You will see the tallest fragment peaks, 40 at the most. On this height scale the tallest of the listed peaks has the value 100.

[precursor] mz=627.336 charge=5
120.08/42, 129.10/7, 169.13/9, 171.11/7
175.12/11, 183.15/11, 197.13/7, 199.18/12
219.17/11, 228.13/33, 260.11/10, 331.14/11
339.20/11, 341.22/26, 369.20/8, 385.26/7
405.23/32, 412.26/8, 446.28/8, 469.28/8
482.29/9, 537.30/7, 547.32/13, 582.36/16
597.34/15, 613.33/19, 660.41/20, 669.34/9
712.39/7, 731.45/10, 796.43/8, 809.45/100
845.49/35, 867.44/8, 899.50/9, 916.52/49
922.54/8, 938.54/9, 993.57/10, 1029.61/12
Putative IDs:
1) LLQNILDAGFQMPTPIQMQAIPVMLHGR [0.90]
PTMs: none
Elemental formula: C140H230N38O37S3
Theoretical neutral mass: 3131.6446 Da
Backbone bonds with an ion: 11 of 27
Precursor neutral mass: 3131.644 Da
Stretches of unproven order: L1-N4, L6-G9, F10-Q19, H26-G27
Peaks accounted for:
m/z 175.12: y1
m/z 369.20: y3
m/z 482.29: y4
m/z 613.33: y5
m/z 712.39: y6
m/z 809.45: y7
m/z 405.23: y7^2
m/z 922.54: y8
m/z 993.57: y9
m/z 469.28: b4
m/z 582.36: b5
m/z 938.54: b9
m/z 199.18: a2
m/z 169.13: PV-28 internal
m/z 197.13: PV internal
m/z 228.13: NI internal
m/z 260.11: QM internal
m/z 331.14: MQA internal
m/z 339.20: PIQ internal
m/z 341.22: NIL internal
m/z 537.30: PTPIQ internal
m/z 669.34: PIQMQA internal
m/z 120.08: imm F

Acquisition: Organism of origin: Homo sapiens. HEK293 protein digest; peptides focused on 7 cm IPG strips (pH 3-10 linear or other gradients), strips cut into pieces, peptides eluted and analysed by LC-MS/MS on a Q Exactive. Sample conditions: run type: fraction series; strain: HEK293; material: cells; dose: 250 µg peptide; fraction: 06. Protease: trypsin. Fragmentation by HCD.